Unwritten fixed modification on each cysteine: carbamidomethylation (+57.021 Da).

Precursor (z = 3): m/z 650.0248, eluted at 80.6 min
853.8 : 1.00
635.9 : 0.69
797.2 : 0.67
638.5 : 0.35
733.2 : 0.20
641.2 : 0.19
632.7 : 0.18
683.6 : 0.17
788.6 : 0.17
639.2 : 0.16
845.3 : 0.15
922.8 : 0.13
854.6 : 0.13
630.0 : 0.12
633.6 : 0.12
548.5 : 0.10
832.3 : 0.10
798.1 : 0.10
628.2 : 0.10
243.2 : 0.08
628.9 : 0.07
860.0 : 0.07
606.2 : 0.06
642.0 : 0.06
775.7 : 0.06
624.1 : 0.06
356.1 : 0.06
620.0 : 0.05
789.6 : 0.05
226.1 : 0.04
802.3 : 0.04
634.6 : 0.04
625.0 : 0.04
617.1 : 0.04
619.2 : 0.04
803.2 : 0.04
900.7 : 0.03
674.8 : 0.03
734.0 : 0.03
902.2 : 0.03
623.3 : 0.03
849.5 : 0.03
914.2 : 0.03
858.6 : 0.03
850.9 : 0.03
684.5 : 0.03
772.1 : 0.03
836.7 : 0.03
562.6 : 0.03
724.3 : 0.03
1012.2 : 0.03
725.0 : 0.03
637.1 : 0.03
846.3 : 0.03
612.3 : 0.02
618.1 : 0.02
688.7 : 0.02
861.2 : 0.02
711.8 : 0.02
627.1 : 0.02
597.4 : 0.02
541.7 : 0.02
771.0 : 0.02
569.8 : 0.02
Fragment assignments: -
Proposed peptides: unidentified
Precursor neutral mass: 1947.053 Da

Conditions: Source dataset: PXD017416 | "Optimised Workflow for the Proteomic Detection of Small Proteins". organism=Bacillus subtilis subsp. subtilis str. 168. Experimental condition: strain: 168 trp+; material: cells; extract: Lys-C digest; method: LTQ Orbitrap Elite, CID. Fragmentation method: CID. Fragment masses are of low resolution, good to about 0.5 m/z.